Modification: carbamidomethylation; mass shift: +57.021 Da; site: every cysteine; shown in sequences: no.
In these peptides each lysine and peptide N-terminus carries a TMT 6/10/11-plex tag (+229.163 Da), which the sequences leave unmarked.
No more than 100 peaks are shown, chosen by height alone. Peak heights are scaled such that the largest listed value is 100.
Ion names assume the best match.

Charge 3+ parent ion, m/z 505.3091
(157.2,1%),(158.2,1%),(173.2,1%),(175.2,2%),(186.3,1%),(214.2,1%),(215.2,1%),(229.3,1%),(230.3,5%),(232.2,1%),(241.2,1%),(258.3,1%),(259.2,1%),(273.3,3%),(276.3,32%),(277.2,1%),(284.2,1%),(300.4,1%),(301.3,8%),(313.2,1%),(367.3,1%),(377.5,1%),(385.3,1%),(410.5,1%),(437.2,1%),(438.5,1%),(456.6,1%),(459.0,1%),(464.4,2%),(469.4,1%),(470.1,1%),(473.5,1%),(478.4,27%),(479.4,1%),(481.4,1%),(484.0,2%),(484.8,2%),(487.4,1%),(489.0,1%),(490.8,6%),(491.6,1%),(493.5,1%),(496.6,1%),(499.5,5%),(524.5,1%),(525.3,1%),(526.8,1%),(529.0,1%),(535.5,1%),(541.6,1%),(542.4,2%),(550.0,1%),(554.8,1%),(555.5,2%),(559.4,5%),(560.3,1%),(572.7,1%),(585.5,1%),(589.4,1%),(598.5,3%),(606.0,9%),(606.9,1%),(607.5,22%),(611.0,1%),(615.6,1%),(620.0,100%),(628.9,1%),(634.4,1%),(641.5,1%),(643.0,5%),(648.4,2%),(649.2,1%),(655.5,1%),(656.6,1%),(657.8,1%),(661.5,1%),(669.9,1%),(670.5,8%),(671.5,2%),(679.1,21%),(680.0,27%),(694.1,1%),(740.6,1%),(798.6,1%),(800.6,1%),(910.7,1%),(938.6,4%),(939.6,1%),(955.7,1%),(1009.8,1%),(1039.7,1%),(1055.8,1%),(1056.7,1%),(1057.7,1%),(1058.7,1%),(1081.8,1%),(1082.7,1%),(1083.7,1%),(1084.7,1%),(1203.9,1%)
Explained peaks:
- 175.2: y1
- 276.3: y2
- 559.4: y5
- 607.5: y9++
- 301.3: b1
- 598.5: b4
- 478.4: b5++
- 555.5: b7++
- 620.0: b8++
- 670.5: b9++
- 542.4: y5-NH3
- 938.6: b5-NH3
- 273.3: a1
- 560.3: y5 13C
- 939.6: b5-NH3 13C
ID: APTVKPGETR [secure]
Mass error: +1.6 ppm
Matched intensity: 63%
Backbone bonds with an ion: 6 of 9
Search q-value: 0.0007
Precursor neutral mass: 1512.905 Da
Residues whose order the peaks leave open: P2-V4, P6-G7

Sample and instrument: Organism of origin: Mus musculus. Sample details: strain: Diversity Outbred; material: heart; mixed in run: 10 mice of ages 6, 12 and 18 months, both sexes. Digestion: trypsin. Setup: Orbitrap Fusion, CID. Fragment tolerance: 0.5 m/z.